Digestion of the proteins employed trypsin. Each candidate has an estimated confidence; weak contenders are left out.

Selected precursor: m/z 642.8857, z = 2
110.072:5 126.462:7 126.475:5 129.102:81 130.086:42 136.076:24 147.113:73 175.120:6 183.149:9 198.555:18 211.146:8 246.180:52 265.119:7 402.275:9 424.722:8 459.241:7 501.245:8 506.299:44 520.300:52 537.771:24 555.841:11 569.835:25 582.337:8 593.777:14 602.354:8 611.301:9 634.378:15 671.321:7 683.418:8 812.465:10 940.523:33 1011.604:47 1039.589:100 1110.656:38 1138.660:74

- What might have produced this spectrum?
  KALVRDEAGVVK
ID confidence: 0.99

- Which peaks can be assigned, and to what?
  y_1-H2O at 129.102 | y_1-NH3 at 130.086 | y_1 at 147.113 | y_2 at 246.180 | y_4 at 402.275 | b_10 2+ at 520.300 | b_11 2+ at 569.835 | y_6 at 602.354 | p-NH3 2+ at 634.378 | b_6 at 683.418 | b_7 at 812.465 | b_9 at 940.523 | a_10 at 1011.604 | b_10 at 1039.589 | b_11 at 1138.660

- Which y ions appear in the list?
  y1, y2, y4 and y6.

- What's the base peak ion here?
  The ion at m/z 1039.589 is b_10, corresponding to the first 10 residues (KALVRDEAGV), charge 1+.